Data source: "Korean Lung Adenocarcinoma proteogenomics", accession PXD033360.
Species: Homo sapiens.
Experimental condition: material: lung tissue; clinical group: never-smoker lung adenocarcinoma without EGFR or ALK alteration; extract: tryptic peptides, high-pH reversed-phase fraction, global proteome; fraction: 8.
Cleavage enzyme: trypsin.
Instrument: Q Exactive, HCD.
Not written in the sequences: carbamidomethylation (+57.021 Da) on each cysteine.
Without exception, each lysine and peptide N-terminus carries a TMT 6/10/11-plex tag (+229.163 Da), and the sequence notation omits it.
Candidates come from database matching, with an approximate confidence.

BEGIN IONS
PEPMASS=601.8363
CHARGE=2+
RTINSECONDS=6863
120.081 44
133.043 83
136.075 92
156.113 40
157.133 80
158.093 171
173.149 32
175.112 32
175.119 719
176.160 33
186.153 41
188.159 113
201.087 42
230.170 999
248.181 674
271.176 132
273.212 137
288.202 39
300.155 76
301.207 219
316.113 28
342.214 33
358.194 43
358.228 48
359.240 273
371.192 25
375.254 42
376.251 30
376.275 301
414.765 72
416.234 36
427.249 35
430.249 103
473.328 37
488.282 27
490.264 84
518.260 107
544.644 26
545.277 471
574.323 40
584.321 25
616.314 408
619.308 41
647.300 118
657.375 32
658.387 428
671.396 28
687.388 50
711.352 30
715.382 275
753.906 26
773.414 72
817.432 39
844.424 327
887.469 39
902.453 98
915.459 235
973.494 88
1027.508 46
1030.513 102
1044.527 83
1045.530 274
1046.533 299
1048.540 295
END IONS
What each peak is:
175.119 y1 +R
288.202 y2 +I
359.240 y3 +A
488.282 y4 +E
658.387 y6 +AV
773.414 y7 +D
902.453 y8 +E
301.207 b1 +A
430.249 b2 +E
545.277 b3 +D
616.314 b4 +A
715.382 b5 +V
844.424 b6 +E
915.459 b7 +A
158.093 y1-NH3
271.176 y2-NH3
342.214 y3-NH3
273.212 a1
687.388 a5
887.469 a7
201.087 internal EA
300.155 internal AVE
316.113 internal EDA
371.192 internal AVEA
230.170 whole tag
Top candidate: AEDAVEAIR (90%)
Elemental formula: C48[13C]4H88N13[15N]O18 | Calculated mass: 1201.6506 Da | Precursor error: +6.2 ppm | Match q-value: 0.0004 | Precursor neutral mass: 1201.658 Da | Stretches of unproven order: none